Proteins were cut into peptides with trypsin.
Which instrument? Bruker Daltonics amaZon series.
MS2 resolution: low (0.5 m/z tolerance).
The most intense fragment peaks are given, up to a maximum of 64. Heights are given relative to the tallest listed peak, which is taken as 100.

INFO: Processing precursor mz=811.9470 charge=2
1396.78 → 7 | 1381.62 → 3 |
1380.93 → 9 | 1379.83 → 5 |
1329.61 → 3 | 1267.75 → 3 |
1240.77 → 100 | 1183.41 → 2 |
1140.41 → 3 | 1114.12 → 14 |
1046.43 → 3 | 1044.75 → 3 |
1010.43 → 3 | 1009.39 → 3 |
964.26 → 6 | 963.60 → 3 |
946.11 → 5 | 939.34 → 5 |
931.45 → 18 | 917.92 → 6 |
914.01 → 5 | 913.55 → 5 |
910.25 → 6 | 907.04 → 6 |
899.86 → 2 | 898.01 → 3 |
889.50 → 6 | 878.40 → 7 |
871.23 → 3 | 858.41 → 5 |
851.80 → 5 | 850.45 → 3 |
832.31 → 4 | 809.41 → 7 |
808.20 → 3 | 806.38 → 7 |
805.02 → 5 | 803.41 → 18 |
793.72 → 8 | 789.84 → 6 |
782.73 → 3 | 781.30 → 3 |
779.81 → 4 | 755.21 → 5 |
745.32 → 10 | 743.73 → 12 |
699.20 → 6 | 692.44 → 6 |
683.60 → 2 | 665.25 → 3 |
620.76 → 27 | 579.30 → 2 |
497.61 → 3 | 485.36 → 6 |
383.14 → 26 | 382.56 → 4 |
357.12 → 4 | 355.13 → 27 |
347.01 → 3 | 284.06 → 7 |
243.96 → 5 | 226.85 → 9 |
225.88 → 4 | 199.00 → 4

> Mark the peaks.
[(243.96, "y2 +PK"), (357.12, "y3 +I"), (485.36, "y4 +Q"), (745.32, "y6 +ME"), (931.45, "y7 +W"), (1240.77, "y10 +PVI"), (620.76, "y10²⁺"), (1396.78, "y12 +GV"), (284.06, "b3 +ILG"), (383.14, "b4 +V"), (579.30, "b6 +PV"), (692.44, "b7 +I"), (878.40, "b8 +W"), (913.55, "y7-H2O"), (199.00, "a2"), (355.13, "a4"), (226.85, "b2 or y2-NH3")]

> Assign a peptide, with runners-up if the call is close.
1. ILGVPVIWMEQIPK (99%)

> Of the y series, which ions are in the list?
y2, y3, y4, y6, y7, y10 and y12.

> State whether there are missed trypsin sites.
Count: 0.